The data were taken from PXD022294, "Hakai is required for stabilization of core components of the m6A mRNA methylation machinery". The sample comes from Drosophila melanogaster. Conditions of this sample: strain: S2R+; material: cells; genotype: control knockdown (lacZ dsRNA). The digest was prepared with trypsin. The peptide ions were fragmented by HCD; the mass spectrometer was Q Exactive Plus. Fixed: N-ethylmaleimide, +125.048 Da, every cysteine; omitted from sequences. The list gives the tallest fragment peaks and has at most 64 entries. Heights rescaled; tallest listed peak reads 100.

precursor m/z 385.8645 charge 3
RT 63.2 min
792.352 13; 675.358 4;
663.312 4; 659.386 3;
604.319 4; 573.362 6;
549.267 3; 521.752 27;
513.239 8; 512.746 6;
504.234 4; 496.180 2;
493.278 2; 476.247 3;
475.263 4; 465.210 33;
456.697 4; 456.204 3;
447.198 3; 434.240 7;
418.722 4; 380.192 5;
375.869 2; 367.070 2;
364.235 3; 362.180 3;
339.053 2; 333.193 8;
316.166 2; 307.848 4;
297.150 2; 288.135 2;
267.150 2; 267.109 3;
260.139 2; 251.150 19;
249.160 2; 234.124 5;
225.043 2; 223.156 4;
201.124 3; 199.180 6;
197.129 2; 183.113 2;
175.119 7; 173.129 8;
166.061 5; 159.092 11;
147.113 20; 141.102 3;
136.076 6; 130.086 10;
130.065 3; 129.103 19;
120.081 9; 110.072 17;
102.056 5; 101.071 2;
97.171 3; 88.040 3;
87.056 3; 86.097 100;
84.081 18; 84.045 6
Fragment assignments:
y1 +K: 147.113
y2 +W: 333.193
y3 +T: 434.240
y4 +D: 549.267
y5 +N: 663.312
y6 +E: 792.352
y7++ +H: 465.210
y8++ +L: 521.752
b3 +LLH: 364.235
b4 +E: 493.278
y1-H2O: 129.103
y1-NH3: 130.086
y2-NH3: 316.166
y7-H2O++: 456.204
y7-NH3++: 456.697
y8-H2O++: 512.746
y8-NH3++: 513.239
b4-H2O: 475.263
a2: 199.180
precursor-NH3+++: 380.192
int LH-CO: 223.156
int LH: 251.150
int TW-CO: 260.139
int HE: 267.109
int TW: 288.135
int HEND: 496.180
imm E-H2O: 84.045
imm K-NH3: 84.081
imm L/I: 86.097
imm N: 87.056
imm D: 88.040
imm E: 102.056
imm H: 110.072
imm W: 159.092
What it could be:
  LLHENDTWK [secure, 99%]
Modifications: none | Formula: C52H78N14O16 | Precursor error: -0.3 ppm | Bonds covered: 8 of 8 | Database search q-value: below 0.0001 | From protein: Toutatis, isoform E (tou, A8DYA3) | Residues: 1401-1409 | Species: Drosophila melanogaster | Observed mass: 1154.572 Da | Residues whose order the peaks leave open: none